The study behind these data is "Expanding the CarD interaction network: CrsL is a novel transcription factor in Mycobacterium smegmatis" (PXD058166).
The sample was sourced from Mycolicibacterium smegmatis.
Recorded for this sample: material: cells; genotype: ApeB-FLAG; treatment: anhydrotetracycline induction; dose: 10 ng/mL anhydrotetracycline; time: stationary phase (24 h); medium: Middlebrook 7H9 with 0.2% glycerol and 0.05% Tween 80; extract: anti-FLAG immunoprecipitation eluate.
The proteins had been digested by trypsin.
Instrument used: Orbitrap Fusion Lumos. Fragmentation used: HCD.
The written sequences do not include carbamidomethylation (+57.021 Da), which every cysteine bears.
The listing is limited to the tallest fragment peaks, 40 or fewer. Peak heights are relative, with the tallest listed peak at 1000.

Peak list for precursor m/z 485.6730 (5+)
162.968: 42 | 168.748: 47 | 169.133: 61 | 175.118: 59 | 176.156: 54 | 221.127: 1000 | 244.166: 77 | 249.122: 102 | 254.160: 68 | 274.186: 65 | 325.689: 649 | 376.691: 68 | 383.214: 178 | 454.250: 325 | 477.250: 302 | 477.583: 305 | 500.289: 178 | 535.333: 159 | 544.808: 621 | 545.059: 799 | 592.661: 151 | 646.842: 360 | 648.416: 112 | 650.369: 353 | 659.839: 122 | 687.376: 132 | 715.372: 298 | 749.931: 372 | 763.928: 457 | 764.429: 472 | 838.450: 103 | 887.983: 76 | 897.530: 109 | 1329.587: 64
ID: TFPRPALIVHGGRDTGVPVAHAR 90%
Monoisotopic mass: 2423.3298 Da
Cleavages seen: 8 of 22
Protein match: Alpha/beta hydrolase fold protein (bphD, I7FBN9)
Protein positions: 227-249
Observed mass: 2423.329 Da
Order not fixed by the main ion series: T1-F2, P3-V9, G11-G16, P18-V19, H21-A22
Marked peaks:
y1	175.118
a2	221.127
b2	249.122
int PR	254.160
y6^2+	325.689
y3	383.214
y4	454.250
y14^3+	477.250
y14^3+ 13C	477.583
int PRPAL	535.333
y13^2+	646.842
int PRPALI	648.416
y6	650.369
y14^2+	715.372
b16^2+	838.450
b17^2+	887.983